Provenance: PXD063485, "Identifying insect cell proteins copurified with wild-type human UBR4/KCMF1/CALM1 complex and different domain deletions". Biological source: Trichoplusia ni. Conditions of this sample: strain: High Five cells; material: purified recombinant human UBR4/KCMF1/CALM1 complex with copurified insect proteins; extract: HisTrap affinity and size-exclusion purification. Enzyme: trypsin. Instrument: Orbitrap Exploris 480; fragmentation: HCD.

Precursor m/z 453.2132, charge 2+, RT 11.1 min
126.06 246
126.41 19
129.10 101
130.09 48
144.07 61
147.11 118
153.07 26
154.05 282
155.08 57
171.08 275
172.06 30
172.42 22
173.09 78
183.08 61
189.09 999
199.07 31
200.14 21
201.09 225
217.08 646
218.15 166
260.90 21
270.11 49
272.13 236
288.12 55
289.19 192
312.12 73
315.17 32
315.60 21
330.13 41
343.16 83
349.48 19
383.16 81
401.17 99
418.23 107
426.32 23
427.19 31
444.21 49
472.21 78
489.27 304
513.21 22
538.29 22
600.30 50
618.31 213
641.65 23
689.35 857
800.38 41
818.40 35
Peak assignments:
- y1 +K, 147.11
- y2 +A, 218.15
- y3 +A, 289.19
- y4 +E, 418.23
- y5 +A, 489.27
- y6 +E, 618.31
- y7 +A, 689.35
- y8 +E, 818.40
- b2 +SE, 217.08
- b3 +A, 288.12
- y1-18, 129.10
- y1-17, 130.09
- y2-18, 200.14
- y6-18, 600.30
- y8-18, 800.38
- b2-18, 199.07
- b3-18, 270.11
- a2, 189.09
- precursor-18(2+), 444.21
- int(EA-28), 173.09
- int(EA-18), 183.08
- int(EA), 201.09
- int(AEA), 272.13
- int(EAE-18), 312.12
- int(EAE), 330.13
- int(AEAA), 343.16
- int(EAEA), 401.17
Proposed peptide: SEAEAEAAK
Reliability: 99%
Molecular formula: C36H60N10O17
Error: -2.1 ppm
Organism: Trichoplusia ni
Precursor neutral mass: 904.412 Da
Residues whose order the peaks leave open: none